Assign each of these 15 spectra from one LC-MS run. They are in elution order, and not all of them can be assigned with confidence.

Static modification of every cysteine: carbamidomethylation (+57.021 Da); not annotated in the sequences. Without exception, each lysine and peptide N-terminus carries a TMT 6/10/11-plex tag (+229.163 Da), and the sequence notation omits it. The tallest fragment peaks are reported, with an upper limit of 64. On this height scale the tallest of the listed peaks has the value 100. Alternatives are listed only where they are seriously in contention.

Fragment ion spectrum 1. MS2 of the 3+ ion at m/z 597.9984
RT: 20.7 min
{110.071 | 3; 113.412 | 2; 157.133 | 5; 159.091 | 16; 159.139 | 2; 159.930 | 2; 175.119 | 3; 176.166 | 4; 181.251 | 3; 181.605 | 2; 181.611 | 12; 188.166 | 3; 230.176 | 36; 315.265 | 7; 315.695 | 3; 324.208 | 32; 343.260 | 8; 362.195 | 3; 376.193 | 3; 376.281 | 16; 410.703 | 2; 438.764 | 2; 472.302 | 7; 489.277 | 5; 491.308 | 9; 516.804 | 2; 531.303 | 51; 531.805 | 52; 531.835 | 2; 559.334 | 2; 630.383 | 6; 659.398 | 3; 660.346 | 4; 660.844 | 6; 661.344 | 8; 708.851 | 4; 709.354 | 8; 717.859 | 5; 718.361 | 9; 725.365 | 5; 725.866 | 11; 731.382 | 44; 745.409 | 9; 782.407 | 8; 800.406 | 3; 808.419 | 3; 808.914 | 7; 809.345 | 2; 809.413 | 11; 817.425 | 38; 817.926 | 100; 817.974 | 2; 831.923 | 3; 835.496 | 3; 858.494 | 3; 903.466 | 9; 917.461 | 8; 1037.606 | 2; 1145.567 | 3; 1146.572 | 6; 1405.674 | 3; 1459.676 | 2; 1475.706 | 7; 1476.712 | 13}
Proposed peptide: IESGDWLDRDK (99%)
Mods: only the fixed ones
Protein's organism: Escherichia coli
Measured neutral mass: 1790.973 Da
Residues the ladder does not order: G4-D5, L7-D8
Fragment matches: imm(W) (159.09), a1 (315.27), y3-NH3^2+ (315.70), y3^2+ (324.21), b1 (343.26), y1 (376.28), b2 (472.30), y2 (491.31), y6^2+ (531.30), y6^2+ isotope (531.81), b3 (559.33), y3-NH3 (630.38), y9^2+ (660.84), y9^2+ isotope (661.34), b10^2+ (708.85), y10^2+ (725.37), b5 (731.38), y4-NH3 (745.41), y5-NH3 (858.49), b6 (917.46), b8 (1145.57)

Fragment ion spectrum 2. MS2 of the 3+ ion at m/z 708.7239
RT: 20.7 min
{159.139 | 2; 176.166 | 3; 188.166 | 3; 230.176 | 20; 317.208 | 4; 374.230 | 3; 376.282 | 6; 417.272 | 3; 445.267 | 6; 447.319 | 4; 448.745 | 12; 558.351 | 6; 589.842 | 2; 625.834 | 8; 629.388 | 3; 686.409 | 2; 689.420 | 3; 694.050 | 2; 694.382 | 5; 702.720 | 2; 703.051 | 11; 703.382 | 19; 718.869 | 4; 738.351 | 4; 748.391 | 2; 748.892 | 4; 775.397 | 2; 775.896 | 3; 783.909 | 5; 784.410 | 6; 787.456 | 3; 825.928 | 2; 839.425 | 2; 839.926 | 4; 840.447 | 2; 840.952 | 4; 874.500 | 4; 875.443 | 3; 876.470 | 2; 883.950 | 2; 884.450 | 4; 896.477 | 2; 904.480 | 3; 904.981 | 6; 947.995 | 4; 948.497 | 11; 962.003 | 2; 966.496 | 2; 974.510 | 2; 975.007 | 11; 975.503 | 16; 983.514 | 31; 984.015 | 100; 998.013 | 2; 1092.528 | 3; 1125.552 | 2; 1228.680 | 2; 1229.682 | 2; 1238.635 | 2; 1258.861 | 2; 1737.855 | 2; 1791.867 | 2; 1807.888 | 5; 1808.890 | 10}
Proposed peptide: not identified
Measured neutral mass: 2123.150 Da

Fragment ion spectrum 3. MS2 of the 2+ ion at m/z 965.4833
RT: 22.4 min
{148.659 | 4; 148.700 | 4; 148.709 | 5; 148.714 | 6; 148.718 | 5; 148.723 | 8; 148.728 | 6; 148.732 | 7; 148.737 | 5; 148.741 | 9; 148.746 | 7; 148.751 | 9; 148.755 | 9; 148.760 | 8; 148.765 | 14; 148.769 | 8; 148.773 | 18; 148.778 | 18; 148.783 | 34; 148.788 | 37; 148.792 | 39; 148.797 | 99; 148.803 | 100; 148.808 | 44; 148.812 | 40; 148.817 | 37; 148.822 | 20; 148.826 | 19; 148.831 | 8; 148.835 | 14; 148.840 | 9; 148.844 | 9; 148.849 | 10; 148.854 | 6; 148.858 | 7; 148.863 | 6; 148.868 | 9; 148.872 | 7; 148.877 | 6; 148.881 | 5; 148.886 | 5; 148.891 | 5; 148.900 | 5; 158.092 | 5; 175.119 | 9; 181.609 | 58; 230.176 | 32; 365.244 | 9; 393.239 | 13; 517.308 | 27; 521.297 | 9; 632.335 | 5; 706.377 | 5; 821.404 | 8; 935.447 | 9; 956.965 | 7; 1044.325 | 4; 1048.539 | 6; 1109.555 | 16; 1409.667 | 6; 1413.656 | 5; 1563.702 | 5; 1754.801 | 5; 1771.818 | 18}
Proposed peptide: YQGQDNIYSDLTAGR (90%)
Mods: only the fixed ones
Protein's organism: Escherichia coli
Measured neutral mass: 1928.952 Da
Residues the ladder does not order: G3-Q4, Y8-S9, L11-G14
Fragment matches: y1-NH3 (158.09), y1 (175.12), a1 (365.24), b1 (393.24), y5 (517.31), b2 (521.30), y6 (632.34), b4 (706.38), b5 (821.40), b6 (935.45), prec-NH3^2+ (956.97), b7 (1048.54), y10 (1109.56), y13 (1409.67), b10 (1413.66)

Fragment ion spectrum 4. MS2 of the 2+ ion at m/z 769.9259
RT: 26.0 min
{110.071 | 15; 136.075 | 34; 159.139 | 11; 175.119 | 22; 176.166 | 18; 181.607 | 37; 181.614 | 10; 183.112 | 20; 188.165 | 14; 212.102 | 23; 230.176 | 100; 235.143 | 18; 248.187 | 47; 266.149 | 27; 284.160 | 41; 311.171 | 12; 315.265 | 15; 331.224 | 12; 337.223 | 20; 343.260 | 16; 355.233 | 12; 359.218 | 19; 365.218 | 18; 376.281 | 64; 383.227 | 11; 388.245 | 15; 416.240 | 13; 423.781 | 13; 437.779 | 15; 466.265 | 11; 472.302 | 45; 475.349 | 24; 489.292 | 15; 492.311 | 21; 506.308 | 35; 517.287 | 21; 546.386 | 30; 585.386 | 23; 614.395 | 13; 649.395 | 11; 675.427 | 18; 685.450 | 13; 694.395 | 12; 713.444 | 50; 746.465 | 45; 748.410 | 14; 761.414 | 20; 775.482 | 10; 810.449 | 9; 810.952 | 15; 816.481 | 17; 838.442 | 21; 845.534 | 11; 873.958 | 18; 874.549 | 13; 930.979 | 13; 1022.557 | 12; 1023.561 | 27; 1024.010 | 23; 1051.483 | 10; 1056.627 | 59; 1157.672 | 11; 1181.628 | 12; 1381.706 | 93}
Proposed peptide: EGTPFECLK (70%)
Measured neutral mass: 1537.837 Da
Fragment matches: a1 (331.22), b1 (359.22), y1 (376.28), a2 (388.25), b2 (416.24), a3 (489.29), b3 (517.29), y3 (649.40), b5 (761.41), y6 (1022.56)

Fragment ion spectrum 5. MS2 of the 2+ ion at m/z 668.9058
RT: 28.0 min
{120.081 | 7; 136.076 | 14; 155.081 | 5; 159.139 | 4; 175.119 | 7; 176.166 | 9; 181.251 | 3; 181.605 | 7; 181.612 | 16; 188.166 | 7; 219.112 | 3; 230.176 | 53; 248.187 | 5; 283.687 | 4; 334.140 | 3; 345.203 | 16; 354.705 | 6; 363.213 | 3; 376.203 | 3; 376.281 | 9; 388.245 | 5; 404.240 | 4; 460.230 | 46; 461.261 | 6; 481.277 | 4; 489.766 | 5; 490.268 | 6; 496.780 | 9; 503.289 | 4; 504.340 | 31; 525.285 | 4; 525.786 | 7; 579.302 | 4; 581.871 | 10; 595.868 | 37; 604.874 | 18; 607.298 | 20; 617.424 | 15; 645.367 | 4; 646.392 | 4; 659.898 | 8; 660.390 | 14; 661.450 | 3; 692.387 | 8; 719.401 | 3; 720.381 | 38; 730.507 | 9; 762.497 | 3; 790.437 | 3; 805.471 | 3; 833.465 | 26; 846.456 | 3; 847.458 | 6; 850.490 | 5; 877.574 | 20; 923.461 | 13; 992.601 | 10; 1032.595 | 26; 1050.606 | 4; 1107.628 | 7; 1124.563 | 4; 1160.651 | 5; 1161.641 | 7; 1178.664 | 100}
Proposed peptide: DDFLIKQ (99%)
Mods: only the fixed ones
Protein's organism: Escherichia coli
Measured neutral mass: 1335.797 Da
Residues the ladder does not order: none
Fragment matches: imm(F) (120.08), b1 (345.20), b2 (460.23), y2 (504.34), a3 (579.30), b6^2+ (595.87), b3 (607.30), y3 (617.42), prec-H2O^2+ (659.90), prec-NH3^2+ (660.39), a4 (692.39), b4 (720.38), y4 (730.51), a5 (805.47), b5 (833.47), y5 (877.57), y6 (992.60)

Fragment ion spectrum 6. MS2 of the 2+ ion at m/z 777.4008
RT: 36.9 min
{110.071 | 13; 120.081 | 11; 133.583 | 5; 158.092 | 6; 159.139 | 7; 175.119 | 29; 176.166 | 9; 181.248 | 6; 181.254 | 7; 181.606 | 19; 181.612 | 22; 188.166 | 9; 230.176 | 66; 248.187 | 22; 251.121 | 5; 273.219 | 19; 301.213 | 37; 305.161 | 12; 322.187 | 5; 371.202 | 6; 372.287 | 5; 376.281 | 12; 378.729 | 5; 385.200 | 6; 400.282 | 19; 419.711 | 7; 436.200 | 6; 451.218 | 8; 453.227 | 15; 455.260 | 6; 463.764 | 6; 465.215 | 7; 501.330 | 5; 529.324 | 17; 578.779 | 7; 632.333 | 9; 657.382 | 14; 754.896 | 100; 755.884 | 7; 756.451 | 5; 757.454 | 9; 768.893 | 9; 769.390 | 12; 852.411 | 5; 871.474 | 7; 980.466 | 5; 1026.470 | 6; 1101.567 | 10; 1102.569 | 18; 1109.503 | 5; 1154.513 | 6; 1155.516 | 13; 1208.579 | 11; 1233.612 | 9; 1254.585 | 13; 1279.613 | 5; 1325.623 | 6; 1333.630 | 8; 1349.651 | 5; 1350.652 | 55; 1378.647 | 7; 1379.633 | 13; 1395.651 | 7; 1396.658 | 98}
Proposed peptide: AVEQVS[Formyl]TEMFR (85%) or AVEQVST[Formyl]EMFR (5%)
The peaks do not settle the modification site.
Mods: formylation on S6
Protein's organism: Escherichia coli
Measured neutral mass: 1552.787 Da
Residues the ladder does not order: A1-V2, T7-E8
Fragment matches, assuming the first: imm(F) (120.08), y1-NH3 (158.09), y1 (175.12), y2-NH3 (305.16), y2 (322.19), a2 (372.29), b2 (400.28), y3-NH3 (436.20), y3 (453.23), a3 (501.33), b3 (529.32), b4 (657.38), b5 (756.45), prec-NH3^2+ (768.89), prec-NH3^2+ isotope (769.39), b6 (871.47), b8 (1101.57), y9 (1154.51)

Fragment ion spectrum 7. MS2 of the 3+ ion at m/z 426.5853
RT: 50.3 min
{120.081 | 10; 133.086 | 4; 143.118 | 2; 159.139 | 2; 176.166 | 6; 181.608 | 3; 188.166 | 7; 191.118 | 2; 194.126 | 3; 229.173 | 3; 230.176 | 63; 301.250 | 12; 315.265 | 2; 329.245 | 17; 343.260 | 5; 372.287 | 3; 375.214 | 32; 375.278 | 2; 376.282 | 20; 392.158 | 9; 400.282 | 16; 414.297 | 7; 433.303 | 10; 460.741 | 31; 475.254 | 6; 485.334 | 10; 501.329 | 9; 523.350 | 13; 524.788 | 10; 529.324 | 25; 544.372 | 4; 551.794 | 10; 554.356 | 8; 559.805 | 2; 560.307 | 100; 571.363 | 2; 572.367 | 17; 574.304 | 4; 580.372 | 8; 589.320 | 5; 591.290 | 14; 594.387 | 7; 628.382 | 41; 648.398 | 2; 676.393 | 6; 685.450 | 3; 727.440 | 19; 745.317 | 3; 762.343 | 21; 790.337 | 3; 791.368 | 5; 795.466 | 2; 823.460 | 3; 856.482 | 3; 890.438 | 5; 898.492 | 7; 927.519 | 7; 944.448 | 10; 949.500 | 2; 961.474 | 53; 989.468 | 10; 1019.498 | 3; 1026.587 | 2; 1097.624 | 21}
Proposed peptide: VAEFFGK, carrying a sodium ion in place of a proton (+21.982 Da) at an undetermined site (40%)
Measured neutral mass: 1276.734 Da
Fragment matches: imm(F) (120.08), a1 (301.25), b1 (329.25), a2 (372.29), y1 (376.28), b2 (400.28), y2 (433.30), y6^2+ (475.25), y3 (580.37), y4 (727.44), y6 (949.50)

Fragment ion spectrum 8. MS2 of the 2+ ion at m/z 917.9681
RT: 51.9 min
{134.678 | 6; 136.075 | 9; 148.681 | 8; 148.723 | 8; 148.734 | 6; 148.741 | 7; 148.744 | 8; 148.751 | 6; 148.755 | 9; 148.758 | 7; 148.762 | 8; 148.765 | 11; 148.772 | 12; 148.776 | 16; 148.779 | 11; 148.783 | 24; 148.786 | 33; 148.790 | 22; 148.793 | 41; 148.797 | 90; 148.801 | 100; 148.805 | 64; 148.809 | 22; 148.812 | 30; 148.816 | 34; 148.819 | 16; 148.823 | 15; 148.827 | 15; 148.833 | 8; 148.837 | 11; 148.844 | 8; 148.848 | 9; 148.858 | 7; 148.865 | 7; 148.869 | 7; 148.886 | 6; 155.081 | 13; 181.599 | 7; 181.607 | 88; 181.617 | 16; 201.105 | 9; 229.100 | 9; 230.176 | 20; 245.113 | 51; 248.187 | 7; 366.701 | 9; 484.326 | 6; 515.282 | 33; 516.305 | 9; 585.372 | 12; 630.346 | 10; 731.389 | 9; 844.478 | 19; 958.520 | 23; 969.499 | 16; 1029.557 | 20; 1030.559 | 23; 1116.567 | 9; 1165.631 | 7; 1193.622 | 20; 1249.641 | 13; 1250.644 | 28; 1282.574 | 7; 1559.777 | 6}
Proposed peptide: ASQNTLNAYGPMLPE (90%)
Mods: only the fixed ones
Protein's organism: Escherichia coli
Measured neutral mass: 1833.922 Da
Residues the ladder does not order: A1-Q3, Y9-G10, P11-L13, P14-E15
Fragment matches: imm(Y) (136.08), y2 (245.11), b3 (516.31), b4 (630.35), b5 (731.39), b6 (844.48), b7 (958.52), b8 (1029.56), b8 isotope (1030.56), b10 (1249.64)

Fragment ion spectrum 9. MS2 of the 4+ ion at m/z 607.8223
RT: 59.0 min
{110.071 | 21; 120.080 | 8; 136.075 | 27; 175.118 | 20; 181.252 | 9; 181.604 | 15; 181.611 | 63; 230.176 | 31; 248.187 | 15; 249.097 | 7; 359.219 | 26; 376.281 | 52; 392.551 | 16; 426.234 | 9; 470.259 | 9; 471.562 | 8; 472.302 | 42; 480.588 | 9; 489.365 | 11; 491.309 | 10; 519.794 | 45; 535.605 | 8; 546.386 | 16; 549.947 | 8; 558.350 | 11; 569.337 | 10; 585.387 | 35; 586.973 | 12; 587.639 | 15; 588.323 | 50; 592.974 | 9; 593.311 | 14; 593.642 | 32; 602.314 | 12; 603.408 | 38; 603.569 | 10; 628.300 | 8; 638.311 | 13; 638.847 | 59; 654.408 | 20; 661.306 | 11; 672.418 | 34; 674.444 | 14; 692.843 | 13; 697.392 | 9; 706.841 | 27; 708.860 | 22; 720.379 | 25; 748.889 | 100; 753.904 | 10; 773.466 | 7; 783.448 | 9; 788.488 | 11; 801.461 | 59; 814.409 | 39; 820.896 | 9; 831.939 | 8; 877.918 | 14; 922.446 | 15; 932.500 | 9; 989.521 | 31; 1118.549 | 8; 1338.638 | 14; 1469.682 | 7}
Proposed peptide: EILSEMGYTHVENAGGLK and a sodium ion in place of a proton (+21.982 Da), position not fixed by the fragments (90%)
Protein's organism: Escherichia coli
Measured neutral mass: 2427.260 Da
Fragment matches: imm(H) (110.07), imm(Y) (136.08), b1 (359.22), y1 (376.28), y9^3+ (392.55), y10^3+ (426.23), y7^2+ (470.26), b2 (472.30), y11^3+ (480.59), y2 (489.37), y8^2+ (519.79), y3 (546.39), b3 (585.39), y9^2+ (588.32), y4 (603.41), prec-NH3^4+ (603.57), y10^2+ (638.85), b4-H2O (654.41), b4 (672.42), y5 (674.44), y11^2+ (720.38), y12^2+ (748.89), a5 (773.47), b5-H2O (783.45), y6 (788.49), b5 (801.46), y13^2+ (814.41), b12^2+ (820.90), b13^2+ (877.92), y15^2+ (922.45), b6 (932.50), b7 (989.52)

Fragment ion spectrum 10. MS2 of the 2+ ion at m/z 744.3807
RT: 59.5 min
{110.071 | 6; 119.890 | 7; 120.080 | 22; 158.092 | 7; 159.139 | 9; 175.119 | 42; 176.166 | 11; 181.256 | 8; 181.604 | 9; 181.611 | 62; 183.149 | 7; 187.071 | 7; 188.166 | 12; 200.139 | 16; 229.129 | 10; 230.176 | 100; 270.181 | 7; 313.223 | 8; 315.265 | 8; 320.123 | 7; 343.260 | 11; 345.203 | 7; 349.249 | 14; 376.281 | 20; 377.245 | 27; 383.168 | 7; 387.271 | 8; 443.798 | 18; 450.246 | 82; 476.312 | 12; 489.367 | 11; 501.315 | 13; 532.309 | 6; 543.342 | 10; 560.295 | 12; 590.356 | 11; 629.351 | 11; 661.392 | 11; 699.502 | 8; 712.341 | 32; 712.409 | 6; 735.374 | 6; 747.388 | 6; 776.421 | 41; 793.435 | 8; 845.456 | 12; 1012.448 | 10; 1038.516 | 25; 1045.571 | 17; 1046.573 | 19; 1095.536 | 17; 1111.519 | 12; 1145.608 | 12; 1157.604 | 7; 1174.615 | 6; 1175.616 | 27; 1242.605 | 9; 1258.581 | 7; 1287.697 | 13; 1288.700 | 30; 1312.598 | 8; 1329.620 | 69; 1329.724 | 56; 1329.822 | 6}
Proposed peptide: FVNADFDGFAR (99%)
Mods: only the fixed ones
Protein's organism: Escherichia coli
Measured neutral mass: 1486.747 Da
Residues the ladder does not order: F6-D7
Fragment matches: imm(F) (120.08), y1-NH3 (158.09), y1 (175.12), y2-NH3 (229.13), int. FDG (320.12), a1 (349.25), b1 (377.25), y4 (450.25), b2 (476.31), b3 (590.36), b4 (661.39), y6 (712.34), prec-H2O^2+ (735.37), b5 (776.42), y9 (1012.45), b7 (1038.52), b8 (1095.54), y10 (1111.52), b9 (1242.61)

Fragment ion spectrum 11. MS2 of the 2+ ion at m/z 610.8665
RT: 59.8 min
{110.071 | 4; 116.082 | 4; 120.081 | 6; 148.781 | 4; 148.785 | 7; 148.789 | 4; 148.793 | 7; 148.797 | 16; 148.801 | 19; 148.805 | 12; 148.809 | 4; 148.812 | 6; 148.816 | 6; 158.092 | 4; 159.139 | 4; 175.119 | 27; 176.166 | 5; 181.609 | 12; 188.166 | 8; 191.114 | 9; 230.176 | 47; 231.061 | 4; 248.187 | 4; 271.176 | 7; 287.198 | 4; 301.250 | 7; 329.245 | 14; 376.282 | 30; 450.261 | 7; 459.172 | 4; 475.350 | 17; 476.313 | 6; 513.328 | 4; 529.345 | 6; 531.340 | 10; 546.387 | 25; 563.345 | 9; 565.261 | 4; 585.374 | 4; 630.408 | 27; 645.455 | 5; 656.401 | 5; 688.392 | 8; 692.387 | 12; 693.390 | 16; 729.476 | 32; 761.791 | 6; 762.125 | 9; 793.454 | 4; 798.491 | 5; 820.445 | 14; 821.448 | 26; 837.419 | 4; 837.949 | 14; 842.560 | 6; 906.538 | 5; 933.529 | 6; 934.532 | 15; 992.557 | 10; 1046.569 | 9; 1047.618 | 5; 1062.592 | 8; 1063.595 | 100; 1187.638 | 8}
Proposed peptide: GYLEQLLR (90%)
Mods: only the fixed ones
Protein's organism: Bos taurus
Measured neutral mass: 1219.718 Da
Residues the ladder does not order: none
Fragment matches: y1-NH3 (158.09), y1 (175.12), y2-NH3 (271.18), b1 (287.20), b2 (450.26), y4 (529.35), b3 (563.35), b4 (692.39), b5 (820.45), b6 (933.53), y7 (934.53)

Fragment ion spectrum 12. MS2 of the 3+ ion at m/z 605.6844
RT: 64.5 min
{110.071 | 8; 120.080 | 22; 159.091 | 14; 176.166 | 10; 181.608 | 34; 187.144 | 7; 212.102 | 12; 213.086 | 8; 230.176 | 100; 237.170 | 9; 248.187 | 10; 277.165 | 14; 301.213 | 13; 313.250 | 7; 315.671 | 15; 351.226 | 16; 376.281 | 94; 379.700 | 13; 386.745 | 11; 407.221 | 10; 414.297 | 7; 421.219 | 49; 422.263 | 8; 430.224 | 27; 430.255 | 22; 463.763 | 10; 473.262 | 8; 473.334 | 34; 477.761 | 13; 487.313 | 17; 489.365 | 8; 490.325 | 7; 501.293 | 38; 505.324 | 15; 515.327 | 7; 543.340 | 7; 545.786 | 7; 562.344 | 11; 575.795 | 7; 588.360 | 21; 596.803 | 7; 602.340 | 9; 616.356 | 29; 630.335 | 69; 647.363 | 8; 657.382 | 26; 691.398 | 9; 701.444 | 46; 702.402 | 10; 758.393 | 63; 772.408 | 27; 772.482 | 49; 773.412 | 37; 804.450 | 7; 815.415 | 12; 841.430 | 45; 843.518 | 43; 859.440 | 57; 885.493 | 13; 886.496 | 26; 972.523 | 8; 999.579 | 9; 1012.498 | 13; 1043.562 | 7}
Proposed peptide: AEAEQTLAALT[Dehydrated]EK (85%)
Mods: dehydration on T11
Protein's organism: Escherichia coli
Measured neutral mass: 1814.031 Da
Residues the ladder does not order: none
Fragment matches: int. T[Dehydrated]E (213.09), b1 (301.21), y4^2+ (351.23), y1 (376.28), y5^2+ (386.75), y6^2+ (422.26), b2 (430.26), y2-H2O (487.31), b3 (501.29), y2 (505.32), y3 (588.36), a4 (602.34), b4 (630.34), y4 (701.44), b5 (758.39), y5 (772.48), b6-H2O (841.43), y6 (843.52), b6 (859.44), b7 (972.52), b8 (1043.56)

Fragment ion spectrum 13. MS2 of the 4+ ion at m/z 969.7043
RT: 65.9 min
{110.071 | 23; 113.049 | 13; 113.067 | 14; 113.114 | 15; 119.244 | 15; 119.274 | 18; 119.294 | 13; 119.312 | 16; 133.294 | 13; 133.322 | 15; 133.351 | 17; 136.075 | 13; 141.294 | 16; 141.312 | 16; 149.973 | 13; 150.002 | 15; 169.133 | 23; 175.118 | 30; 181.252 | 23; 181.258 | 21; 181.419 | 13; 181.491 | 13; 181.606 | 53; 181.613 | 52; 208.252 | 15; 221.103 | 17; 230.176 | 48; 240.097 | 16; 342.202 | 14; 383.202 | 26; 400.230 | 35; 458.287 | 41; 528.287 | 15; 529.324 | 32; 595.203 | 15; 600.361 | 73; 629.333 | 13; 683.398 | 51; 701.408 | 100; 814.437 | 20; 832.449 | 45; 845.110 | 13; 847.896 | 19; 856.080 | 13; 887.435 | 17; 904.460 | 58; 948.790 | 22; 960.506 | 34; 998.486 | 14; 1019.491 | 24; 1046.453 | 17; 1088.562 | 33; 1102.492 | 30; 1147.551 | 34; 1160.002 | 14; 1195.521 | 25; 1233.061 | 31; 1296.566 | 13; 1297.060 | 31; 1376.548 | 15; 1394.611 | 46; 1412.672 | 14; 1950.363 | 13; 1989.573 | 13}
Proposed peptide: LDAATMQQPVSDADIQSYYDQHQDQFTQPQR with a sodium ion in place of a proton (+21.982 Da) (unlocalised) (45%) or LDAATMQQPVSDADLQSYYDQHQDQFTQPQR and a sodium ion in place of a proton (+21.982 Da), position not fixed by the fragments (45%)
The I/L forms fit the peaks equally well.
Measured neutral mass: 3874.788 Da
Fragment matches, assuming the first: imm(H) (110.07), imm(Y) (136.08), y1 (175.12), y3-NH3 (383.20), y3 (400.23), b2 (458.29), y4 (528.29), b3 (529.32), b4 (600.36), y5 (629.33), b5-H2O (683.40), b5 (701.41), b6-H2O (814.44), b6 (832.45), y7-NH3 (887.44), y7 (904.46), b7 (960.51), y8 (1019.49), b8 (1088.56), y17^2+ (1102.49), y9 (1147.55), y18^2+ (1160.00), y19^2+ (1195.52), y21^2+ (1296.57), y21^2+ isotope (1297.06), y23^2+ (1394.61), y11 (1412.67)

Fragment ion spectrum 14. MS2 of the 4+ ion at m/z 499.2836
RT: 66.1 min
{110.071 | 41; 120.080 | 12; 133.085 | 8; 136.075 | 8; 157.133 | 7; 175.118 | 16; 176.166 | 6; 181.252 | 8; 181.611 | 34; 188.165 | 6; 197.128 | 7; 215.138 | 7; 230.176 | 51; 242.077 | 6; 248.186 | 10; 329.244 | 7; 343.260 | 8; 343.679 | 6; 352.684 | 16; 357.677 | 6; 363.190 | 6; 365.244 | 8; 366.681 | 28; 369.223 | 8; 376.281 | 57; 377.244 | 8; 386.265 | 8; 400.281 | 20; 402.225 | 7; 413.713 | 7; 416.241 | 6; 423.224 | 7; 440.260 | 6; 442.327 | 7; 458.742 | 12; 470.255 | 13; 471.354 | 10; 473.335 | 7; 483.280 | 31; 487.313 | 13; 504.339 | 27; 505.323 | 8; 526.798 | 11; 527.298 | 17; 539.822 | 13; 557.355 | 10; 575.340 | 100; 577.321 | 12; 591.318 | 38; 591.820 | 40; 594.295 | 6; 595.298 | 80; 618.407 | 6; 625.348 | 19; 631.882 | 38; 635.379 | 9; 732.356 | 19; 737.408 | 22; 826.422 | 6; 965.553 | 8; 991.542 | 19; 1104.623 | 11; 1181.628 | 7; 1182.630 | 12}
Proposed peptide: YSDHIALPVEIEK with a sodium ion in place of a proton (+21.982 Da); the site is not settled (90%)
Protein's organism: Escherichia coli
Measured neutral mass: 1993.105 Da
Fragment matches: imm(H) (110.07), imm(Y) (136.08), int. PV (197.13), b4-H2O^2+ (357.68), a1 (365.24), b4^2+ (366.68), y1 (376.28), b5^2+ (423.22), b6^2+ (458.74), y6^2+ (483.28), y2 (527.30), y7^2+ (539.82), y8^2+ (575.34), b3 (595.30), y9^2+ (631.88), b4 (732.36), y6 (965.55)

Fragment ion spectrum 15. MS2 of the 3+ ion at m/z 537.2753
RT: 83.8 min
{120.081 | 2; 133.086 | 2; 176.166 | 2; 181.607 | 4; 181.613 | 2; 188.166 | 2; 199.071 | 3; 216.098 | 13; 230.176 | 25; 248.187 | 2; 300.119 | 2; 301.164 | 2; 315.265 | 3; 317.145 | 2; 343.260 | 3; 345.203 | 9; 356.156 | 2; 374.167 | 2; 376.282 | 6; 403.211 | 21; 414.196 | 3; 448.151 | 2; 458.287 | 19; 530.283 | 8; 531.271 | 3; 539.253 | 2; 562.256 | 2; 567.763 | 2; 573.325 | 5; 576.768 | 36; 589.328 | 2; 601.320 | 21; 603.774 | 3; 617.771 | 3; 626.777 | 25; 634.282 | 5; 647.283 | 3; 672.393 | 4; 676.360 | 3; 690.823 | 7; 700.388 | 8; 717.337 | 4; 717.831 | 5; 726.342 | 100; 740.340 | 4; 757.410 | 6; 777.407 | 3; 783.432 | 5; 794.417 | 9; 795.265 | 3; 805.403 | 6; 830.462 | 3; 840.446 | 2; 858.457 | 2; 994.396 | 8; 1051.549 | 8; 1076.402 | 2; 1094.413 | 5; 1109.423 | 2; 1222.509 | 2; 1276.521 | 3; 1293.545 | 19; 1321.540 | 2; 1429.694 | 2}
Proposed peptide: IDMSEFMEK, carrying a sodium ion in place of a proton (+21.982 Da) at an undetermined site (90%)
Protein's organism: Escherichia coli
Measured neutral mass: 1608.804 Da
Fragment matches: imm(F) (120.08), a1 (315.27), b1 (343.26), y1 (376.28), b2 (458.29), prec-H2O^3+ (531.27), y7-H2O^2+ (567.76), y7^2+ (576.77), b3 (589.33), y8^2+ (634.28), b4 (676.36), y4 (783.43)

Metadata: Sample: Escherichia coli. Sample conditions: strain: DH5-alpha; material: cell lysate digest; medium: LB broth. Protease used: trypsin. Data were collected with HCD fragmentation on Orbitrap Fusion.